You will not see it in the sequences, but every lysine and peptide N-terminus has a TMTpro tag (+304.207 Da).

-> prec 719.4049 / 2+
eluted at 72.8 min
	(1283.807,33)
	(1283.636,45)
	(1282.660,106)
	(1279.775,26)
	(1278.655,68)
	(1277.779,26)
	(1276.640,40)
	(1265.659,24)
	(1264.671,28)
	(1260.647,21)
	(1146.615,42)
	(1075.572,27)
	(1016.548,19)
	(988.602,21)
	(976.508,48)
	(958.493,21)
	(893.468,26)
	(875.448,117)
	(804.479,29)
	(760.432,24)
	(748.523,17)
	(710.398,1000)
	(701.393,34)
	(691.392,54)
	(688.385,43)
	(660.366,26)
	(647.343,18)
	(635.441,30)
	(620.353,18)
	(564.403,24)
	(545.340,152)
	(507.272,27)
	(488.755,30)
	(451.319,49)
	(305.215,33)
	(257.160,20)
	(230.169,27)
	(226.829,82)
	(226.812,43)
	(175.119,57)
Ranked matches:
#1 TGW(+15.99)LDTVAVR, 0.35
Fragment matches: 175.119 -> y1, 545.340 -> y5, 660.366 -> y6, 893.468 -> b5, 257.160 -> y2-NH3, 958.493 -> y8-NH3, 647.343 -> b3-H2O, 760.432 -> b4-H2O, 875.448 -> b5-H2O, 976.508 -> b6-H2O, 1075.572 -> b7-H2O, 1146.615 -> b8-H2O, 710.398 -> precursor-H2O++, 305.215 -> intact tag

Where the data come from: The digesting enzyme was trypsin. Instrument: Orbitrap Fusion Lumos.